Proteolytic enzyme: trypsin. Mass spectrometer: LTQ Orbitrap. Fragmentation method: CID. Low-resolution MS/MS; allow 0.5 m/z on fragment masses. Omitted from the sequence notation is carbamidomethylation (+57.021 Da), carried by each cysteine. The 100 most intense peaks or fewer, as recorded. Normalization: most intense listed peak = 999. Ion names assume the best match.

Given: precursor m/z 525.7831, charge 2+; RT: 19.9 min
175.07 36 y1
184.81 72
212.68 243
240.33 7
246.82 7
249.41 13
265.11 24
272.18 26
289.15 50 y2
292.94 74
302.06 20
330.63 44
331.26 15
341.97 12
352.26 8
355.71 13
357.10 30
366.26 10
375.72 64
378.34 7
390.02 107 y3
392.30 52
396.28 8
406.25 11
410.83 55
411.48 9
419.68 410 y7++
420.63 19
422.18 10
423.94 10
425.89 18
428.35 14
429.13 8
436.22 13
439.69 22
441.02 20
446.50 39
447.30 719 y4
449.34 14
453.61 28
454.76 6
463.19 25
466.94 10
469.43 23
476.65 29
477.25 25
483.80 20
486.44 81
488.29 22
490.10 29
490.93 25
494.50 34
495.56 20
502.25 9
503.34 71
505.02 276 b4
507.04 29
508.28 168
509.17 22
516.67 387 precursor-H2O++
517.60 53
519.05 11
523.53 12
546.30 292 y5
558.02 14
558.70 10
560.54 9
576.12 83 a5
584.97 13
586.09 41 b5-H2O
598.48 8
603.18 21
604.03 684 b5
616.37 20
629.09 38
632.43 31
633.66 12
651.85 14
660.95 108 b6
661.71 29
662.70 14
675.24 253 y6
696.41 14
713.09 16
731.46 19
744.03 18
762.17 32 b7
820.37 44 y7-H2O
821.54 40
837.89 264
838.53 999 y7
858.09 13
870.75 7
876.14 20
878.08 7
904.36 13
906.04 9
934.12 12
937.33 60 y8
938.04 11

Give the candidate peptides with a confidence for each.
LVYEVGTNR
Estimated probability: 0.99
Runners-up: none found